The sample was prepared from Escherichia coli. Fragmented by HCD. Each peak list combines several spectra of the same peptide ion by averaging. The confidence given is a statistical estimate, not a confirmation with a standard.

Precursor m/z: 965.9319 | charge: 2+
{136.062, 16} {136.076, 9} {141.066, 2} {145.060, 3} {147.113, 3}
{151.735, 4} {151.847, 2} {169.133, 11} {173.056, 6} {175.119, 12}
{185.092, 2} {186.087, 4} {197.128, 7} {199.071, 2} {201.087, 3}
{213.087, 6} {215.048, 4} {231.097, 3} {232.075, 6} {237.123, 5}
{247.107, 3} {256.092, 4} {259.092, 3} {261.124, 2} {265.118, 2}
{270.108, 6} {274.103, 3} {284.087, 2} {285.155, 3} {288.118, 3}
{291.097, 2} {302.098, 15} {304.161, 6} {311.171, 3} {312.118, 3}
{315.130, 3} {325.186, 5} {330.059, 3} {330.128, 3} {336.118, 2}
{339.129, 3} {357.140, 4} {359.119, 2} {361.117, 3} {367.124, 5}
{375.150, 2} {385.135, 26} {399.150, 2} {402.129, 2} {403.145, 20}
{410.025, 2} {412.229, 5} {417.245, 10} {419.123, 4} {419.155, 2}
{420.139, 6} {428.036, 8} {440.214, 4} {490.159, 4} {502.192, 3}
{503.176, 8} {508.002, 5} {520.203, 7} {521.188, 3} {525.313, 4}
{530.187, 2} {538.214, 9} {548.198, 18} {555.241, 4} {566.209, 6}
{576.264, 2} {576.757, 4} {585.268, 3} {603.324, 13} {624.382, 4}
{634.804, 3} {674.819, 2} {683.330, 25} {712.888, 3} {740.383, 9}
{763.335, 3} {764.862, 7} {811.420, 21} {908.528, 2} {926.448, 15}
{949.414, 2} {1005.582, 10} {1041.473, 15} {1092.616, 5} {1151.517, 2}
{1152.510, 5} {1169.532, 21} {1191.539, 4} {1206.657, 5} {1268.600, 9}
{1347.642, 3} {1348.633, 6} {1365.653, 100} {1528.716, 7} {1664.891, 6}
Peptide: N[Deamidated]GETYPVQDDAHWLER (99%)
Formula: C84H119N23O30 | From protein: Altronate oxidoreductase (uxaB, P0A6L7) | Residues: 405-420 | Species: Escherichia coli
Peak labels: {"1365.653": "y11", "385.135": "b4-H2O", "683.330": "y11++", "811.420": "y6", "1169.532": "y9", "403.145": "b4", "548.198": "b5-H2O", "1041.473": "y8", "302.098": "b3", "926.448": "y7", "603.324": "y4", "175.119": "y1", "169.133": "internal PV-CO", "417.245": "y3", "136.076": "immonium Y", "1268.600": "y10", "740.383": "y5", "538.214": "a5", "1528.716": "y12", "764.862": "y12++", "197.128": "internal PV", "566.209": "b5", "1348.633": "y11-NH3", "173.056": "b2", "304.161": "y2", "270.108": "internal GET-H2O", "213.087": "internal ET-H2O", "325.186": "internal PVQ", "237.123": "internal TY-CO", "1152.510": "y9-NH3", "440.214": "internal PVQD", "576.757": "y9-NH3++", "555.241": "internal PVQDD", "585.268": "y9++", "274.103": "a3", "145.060": "a2", "288.118": "internal GET", "231.097": "internal ET", "1347.642": "y11-H2O", "247.107": "internal TY-H2O", "634.804": "y10++", "375.150": "a4", "674.819": "y11-NH3++", "284.087": "b3-H2O", "261.124": "internal YP", "265.118": "internal TY", "576.264": "y9-H2O++", "1151.517": "y9-H2O", "359.119": "internal QDD"}